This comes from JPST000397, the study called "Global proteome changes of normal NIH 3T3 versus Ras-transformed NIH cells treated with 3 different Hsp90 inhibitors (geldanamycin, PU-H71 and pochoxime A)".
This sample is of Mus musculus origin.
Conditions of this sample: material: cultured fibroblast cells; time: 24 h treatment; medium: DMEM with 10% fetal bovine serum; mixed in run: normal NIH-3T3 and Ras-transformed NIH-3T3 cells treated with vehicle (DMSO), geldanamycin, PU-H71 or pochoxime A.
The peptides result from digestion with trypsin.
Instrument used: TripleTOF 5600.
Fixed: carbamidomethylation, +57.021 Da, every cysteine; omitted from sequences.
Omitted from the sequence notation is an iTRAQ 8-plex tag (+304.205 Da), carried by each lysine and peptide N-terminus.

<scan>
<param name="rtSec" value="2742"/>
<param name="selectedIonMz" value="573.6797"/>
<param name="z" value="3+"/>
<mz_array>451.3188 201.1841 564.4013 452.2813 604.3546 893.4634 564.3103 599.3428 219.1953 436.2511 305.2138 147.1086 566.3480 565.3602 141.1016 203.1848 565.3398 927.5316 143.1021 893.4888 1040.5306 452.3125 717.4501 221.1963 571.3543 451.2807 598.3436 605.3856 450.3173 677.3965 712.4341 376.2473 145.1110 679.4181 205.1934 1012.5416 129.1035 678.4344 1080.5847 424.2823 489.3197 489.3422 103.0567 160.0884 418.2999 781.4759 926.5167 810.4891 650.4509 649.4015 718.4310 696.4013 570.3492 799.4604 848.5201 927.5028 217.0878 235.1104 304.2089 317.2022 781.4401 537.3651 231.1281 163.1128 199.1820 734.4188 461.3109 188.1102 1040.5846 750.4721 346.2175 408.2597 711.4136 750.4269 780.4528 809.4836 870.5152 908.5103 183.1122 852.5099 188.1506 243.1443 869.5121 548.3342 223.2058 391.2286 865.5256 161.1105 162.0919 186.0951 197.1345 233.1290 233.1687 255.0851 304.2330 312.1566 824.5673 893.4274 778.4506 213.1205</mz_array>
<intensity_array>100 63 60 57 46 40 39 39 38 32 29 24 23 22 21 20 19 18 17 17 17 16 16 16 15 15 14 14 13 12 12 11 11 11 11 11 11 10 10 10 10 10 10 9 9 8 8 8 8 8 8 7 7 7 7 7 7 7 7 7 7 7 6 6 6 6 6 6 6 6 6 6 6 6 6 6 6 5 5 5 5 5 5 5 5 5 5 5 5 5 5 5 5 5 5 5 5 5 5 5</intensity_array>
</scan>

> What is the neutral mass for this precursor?
Subtract 1.00728 from the m/z and multiply the result by 3: 1718.017 Da.

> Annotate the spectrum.
451.3188 y1 +K, 566.3480 y2 +D, 679.4181 y3 +I, 452.2813 b1 +F, 599.3428 b2 +F, 712.4341 b3 +L, 799.4604 b4 +S, 870.5152 b5 +A, 927.5316 b6 +G, 548.3342 y2-H2O, 781.4401 b4-H2O, 424.2823 a1, 571.3543 a2, 305.2138 intact tag

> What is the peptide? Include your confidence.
{"FFLSAGLIDK": "99%"}

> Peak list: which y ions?
y1, y2 and y3.

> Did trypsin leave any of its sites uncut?
None were missed.

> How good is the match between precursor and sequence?
Compared with the calculated m/z (573.6815), the error amounts to -3.2 ppm.

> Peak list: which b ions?
b1, b2, b3, b4, b5 and b6.